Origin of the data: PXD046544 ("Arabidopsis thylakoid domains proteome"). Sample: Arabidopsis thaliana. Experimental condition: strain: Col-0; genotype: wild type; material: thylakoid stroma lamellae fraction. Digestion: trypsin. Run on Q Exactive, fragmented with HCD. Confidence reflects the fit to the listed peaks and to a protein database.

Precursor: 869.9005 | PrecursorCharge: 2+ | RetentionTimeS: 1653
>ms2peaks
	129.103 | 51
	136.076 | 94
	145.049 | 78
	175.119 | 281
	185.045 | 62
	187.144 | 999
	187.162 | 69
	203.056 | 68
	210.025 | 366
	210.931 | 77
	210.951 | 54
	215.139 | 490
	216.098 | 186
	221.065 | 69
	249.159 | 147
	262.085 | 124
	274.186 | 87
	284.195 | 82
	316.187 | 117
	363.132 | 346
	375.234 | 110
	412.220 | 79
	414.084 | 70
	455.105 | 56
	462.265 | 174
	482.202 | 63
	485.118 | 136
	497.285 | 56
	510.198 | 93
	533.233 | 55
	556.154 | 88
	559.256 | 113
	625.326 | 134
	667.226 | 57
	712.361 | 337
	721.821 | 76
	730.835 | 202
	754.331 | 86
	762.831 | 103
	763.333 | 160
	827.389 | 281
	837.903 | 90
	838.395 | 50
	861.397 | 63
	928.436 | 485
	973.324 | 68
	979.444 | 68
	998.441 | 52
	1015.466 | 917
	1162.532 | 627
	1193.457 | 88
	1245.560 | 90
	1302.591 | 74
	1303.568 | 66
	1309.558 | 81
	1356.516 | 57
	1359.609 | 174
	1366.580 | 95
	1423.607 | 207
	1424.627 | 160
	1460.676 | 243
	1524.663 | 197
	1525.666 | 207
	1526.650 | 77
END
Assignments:
- 175.119: y1 +R
- 274.186: y2 +V
- 375.234: y3 +T
- 462.265: y4 +S
- 625.326: y5 +Y
- 712.361: y6 +S
- 827.389: y7 +D
- 928.436: y8 +T
- 1015.466: y9 +S
- 1162.532: y10 +F
- 1309.558: y11 +M[+15.9949]
- 1366.580: y12 +G
- 1423.607: y13 +G
- 1524.663: y14 +T
- 762.831: y14²⁺
- 215.139: b2 +TI
- 316.187: b3 +T
- 998.441: y9-NH3
- 1302.591: y12-CH4SO
- 1359.609: y13-CH4SO
- 730.835: y14-CH4SO²⁺
- 754.331: y14-NH3²⁺
- 412.220: b5-H2O
- 559.256: b6-H2O
- 187.144: a2
- 837.903: prec-CH4SO²⁺
- 861.397: prec-NH3²⁺
- 216.098: internal-TGG
- 262.085: internal-GGM[+15.9949]
- 363.132: internal-TGGM[+15.9949]
- 136.076: imm(Y)
- 763.333: y14²⁺ M+1
- 1525.666: y14 M+1
Peptide: TITGGM[+15.9949]FSTDSYSTVR (99%)
Mods: oxidation on M6 | Chemical formula: C73H115N19O28S | Precursor mass error: -0.9 ppm | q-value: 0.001 | Protein's organism: Arabidopsis thaliana | Cleavage: one end was not made by the enzyme | Residues the ladder does not order: T1-I2